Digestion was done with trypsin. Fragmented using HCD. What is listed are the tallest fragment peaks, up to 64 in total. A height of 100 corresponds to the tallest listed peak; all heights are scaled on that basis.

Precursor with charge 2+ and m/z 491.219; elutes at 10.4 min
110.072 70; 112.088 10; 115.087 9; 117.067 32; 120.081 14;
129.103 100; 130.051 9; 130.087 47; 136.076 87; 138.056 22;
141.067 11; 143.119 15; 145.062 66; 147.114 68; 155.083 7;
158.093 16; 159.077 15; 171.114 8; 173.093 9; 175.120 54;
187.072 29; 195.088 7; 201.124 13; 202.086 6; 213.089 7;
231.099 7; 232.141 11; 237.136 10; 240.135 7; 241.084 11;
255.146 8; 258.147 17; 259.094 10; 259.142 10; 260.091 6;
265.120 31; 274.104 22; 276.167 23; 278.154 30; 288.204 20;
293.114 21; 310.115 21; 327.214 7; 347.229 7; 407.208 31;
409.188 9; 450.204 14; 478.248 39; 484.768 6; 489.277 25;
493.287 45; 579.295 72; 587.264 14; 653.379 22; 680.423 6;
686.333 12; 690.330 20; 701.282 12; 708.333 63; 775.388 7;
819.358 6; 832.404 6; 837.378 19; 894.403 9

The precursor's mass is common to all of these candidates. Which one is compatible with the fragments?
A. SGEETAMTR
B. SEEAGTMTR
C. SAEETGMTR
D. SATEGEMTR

Option: A; peptide: SGEETAMTR. The b and y ion matches total 10 for A, 4 for B, 5 for C and 5 for D.

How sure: 99%
Fragment matches:
imm. R-17	112.088
a2	117.067
b2	145.062
y1-17	158.093
y1	175.120
y2-17	259.142
b3	274.104
y2	276.167
y3	407.208
y4	478.248
y5	579.295
y6-18	690.330
y6	708.333
y7	837.378
y8	894.403